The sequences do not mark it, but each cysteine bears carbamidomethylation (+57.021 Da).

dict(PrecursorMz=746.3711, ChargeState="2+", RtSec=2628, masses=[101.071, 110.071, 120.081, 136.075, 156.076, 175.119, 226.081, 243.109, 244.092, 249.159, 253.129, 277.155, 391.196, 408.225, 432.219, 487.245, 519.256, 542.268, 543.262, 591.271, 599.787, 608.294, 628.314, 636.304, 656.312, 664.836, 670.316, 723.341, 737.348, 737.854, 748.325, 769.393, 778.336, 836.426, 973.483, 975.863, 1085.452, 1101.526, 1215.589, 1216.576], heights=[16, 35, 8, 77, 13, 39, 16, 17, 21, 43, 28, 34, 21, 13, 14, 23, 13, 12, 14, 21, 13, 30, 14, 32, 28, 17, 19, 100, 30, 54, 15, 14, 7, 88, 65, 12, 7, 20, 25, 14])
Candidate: YLNQHLSGFGAER [99%]
Mods: none
Molecular formula: C66H98N20O20
Calculated mass: 1490.7266 Da
Species: Homo sapiens
Measured neutral mass: 1490.728 Da
Annotated peaks:
175.119	y1 +R
432.219	y4 +GAE
636.304	y6 +GF
723.341	y7 +S
836.426	y8 +L
973.483	y9 +H
487.245	y9++
1215.589	y11 +NQ
608.294	y11++
664.836	y12++ +L
277.155	b2 +YL
391.196	b3 +N
519.256	b4 +Q
656.312	b5 +H
769.393	b6 +L
542.268	y10-H2O++
599.787	y11-NH3++
249.159	a2
737.854	prec-NH3++
243.109	int(NQ)
101.071	immonium Q
110.071	immonium H
120.081	immonium F
136.075	immonium Y

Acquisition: Sample organism: Homo sapiens. Sample conditions: method: Q Exactive, LC-MS/MS. Peptide fragmentation: HCD.